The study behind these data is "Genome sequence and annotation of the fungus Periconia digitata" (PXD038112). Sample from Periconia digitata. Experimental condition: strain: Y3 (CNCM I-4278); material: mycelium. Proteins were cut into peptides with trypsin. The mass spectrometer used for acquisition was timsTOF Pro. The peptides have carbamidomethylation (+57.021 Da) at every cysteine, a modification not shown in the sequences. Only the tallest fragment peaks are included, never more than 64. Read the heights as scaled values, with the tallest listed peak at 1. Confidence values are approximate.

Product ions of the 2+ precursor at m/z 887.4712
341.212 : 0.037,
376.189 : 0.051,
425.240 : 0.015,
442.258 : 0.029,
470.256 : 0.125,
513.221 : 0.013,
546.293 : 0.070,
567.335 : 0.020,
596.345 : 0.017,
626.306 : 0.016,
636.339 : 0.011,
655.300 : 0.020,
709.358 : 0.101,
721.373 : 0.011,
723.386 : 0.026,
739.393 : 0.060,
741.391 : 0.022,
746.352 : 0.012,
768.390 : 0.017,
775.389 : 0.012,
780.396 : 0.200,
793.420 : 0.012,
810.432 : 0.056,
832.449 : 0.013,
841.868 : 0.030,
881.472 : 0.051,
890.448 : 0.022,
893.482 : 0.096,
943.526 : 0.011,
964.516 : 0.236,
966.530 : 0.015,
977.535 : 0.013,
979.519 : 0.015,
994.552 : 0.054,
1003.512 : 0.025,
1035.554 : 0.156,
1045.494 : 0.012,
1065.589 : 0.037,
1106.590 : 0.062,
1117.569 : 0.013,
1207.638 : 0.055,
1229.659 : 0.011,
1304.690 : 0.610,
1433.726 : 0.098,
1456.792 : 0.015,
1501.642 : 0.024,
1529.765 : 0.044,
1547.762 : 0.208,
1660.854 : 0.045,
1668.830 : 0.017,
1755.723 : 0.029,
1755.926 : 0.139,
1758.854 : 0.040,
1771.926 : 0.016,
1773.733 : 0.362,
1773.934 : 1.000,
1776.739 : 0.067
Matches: {"IINEPTAAAIAYGLGSGR": "secure, 99%"}
PTMs: none | Formula: C78H128N22O25 | Calculated monoisotopic mass: 1772.9421 Da | Intensity explained: 75% | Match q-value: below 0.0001 | Measured neutral mass: 1772.928 Da
Peak assignments: 376.189 (y4) | 546.293 (y6 +GL) | 709.358 (y7 +Y) | 780.396 (y8 +A) | 893.482 (y9 +I) | 964.516 (y10 +A) | 1035.554 (y11 +A) | 1106.590 (y12 +A) | 1207.638 (y13 +T) | 1304.690 (y14 +P) | 1433.726 (y15 +E) | 1547.762 (y16 +N) | 1660.854 (y17 +I) | 341.212 (b3 +IIN) | 470.256 (b4 +E) | 739.393 (b7 +PTA) | 810.432 (b8 +A) | 881.472 (b9 +A) | 994.552 (b10 +I) | 1065.589 (b11 +A) | 1529.765 (y16-H2O) | 977.535 (b10-NH3) | 1773.934 (p)